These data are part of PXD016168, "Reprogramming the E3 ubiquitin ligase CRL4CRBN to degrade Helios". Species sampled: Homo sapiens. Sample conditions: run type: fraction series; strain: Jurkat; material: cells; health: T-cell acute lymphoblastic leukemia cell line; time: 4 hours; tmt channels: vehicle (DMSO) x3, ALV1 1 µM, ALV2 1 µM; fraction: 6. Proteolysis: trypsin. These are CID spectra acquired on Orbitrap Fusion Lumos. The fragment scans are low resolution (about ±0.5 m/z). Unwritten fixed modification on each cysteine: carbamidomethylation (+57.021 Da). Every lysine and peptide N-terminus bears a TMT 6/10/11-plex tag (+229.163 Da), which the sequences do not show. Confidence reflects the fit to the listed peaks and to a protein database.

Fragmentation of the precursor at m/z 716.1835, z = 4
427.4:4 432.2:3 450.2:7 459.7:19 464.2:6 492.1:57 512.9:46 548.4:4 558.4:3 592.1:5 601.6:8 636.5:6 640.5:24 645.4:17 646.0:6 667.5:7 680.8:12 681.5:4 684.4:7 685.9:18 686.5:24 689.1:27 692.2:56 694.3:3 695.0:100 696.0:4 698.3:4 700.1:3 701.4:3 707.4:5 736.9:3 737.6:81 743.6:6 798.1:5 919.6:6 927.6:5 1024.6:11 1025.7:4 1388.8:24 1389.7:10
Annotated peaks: 695.0 (b9++) | 737.6 (y10++) | 492.1 (y10+++) | 512.9 (y5++) | 689.1 (y9++) | 1388.8 (b9) | 640.5 (y8++) | 459.7 (y9+++) | 685.9 (b9-H2O++) | 645.4 (b8++) | 1024.6 (y5) | 1389.7 (b9 isotope) | 684.4 (b2-NH3) | 464.2 (y4++) | 919.6 (b14++) | 743.6 (b10++) | 592.1 (y7++) | 927.6 (y4) | 1025.7 (y5 isotope) | 701.4 (b2) | 558.4 (b6++)
Candidate: NKPGPYSSVPPPSAPPPKK, probability 99%
Modifications: only the fixed ones | Molecular formula: C122[13C]16H221N27[15N]4O33 | Calculated mass: 2860.6986 Da | Precursor mass error: +2.2 ppm | Explained intensity: 74% | Cleavages seen: 9 of 18 | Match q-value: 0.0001 | Protein: Nucleolar and coiled-body phosphoprotein 1 (NOLC1, Q14978) | Organism: Homo sapiens | Stretches of unproven order: N1-K2, P3-Y6, S13-A14, P16-K19